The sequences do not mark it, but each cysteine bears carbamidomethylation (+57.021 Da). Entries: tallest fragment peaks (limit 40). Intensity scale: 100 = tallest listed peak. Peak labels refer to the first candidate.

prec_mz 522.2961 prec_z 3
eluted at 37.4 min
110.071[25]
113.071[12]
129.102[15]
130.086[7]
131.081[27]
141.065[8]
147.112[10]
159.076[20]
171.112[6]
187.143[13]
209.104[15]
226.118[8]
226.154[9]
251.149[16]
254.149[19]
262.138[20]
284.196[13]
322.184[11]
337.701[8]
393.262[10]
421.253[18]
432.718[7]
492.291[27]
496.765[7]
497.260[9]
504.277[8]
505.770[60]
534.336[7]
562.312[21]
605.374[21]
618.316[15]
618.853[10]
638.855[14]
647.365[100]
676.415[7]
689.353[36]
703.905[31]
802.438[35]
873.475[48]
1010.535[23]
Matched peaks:
* 147.112 = y1
* 262.138 = y2
* 504.277 = y4
* 618.316 = y5
* 689.353 = y6
* 802.438 = y7
* 873.475 = y8
* 1010.535 = y9
* 505.770 = y9^2
* 562.312 = y10^2
* 618.853 = y11^2
* 647.365 = y12^2
* 703.905 = y13^2
* 159.076 = b2
* 129.102 = y1-H2O
* 130.086 = y1-NH3
* 496.765 = y9-H2O^2
* 497.260 = y9-NH3^2
* 638.855 = y12-NH3^2
* 141.065 = b2-H2O
* 254.149 = b3-H2O
* 337.701 = b7-H2O^2
* 131.081 = a2
* 171.112 = internal IG
* 209.104 = internal HA
* 251.149 = internal IH
* 284.196 = internal IGL
* 322.184 = internal IHA
* 421.253 = internal GLIH
* 110.071 = immonium H
Peptide candidates: {"GTIGLIHAIANNKDK": "99%"}
Modified residues: none
Calculated monoisotopic mass: 1563.8733 Da
Precursor error: -4.4 ppm
Matched intensity: 84%
Backbone bonds with an ion: 12 of 14
Source protein: Ubiquitin carboxyl-terminal hydrolase isozyme L3 (UCHL3, P15374)
Residues: 96-110
Protein's organism: Homo sapiens

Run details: The sample comes from Homo sapiens. The spectra were recorded with HCD fragmentation.